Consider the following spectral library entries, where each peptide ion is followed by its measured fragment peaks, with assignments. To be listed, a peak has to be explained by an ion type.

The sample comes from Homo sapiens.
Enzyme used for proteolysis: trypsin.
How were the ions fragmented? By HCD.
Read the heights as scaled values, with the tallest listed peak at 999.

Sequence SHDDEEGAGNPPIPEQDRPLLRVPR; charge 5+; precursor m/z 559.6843
225.099; 79 <b2> / 308.197; 23 <internal PPI> / 455.152; 66 <b4> / 492.621; 211 <y12+++> / 495.322; 25 <y8-NH3++> / 503.835; 92 <y8++> / 530.314; 67 <y13+++> / 562.666; 393 <y14+++> /
563.000; 518 <y14+++ isotope> / 584.196; 74 <b5> / 595.017; 537 <y15+++> / 595.351; 999 <y15+++ isotope> / 713.235; 74 <b6> / 729.916; 112 <y12-NH3++> / 738.425; 237 <y12++> / 738.929; 260 <y12++ isotope> /
752.250; 27 <b7-H2O> / 770.258; 238 <b7> / 823.288; 25 <b8-H2O> / 834.977; 30 <y14-NH3++> / 841.295; 75 <b8> / 843.494; 160 <y14++> / 843.996; 211 <y14++ isotope> / 880.306; 28 <b9-H2O> /
898.315; 80 <b9> / 1012.366; 71 <b10>
Confidence: 0.99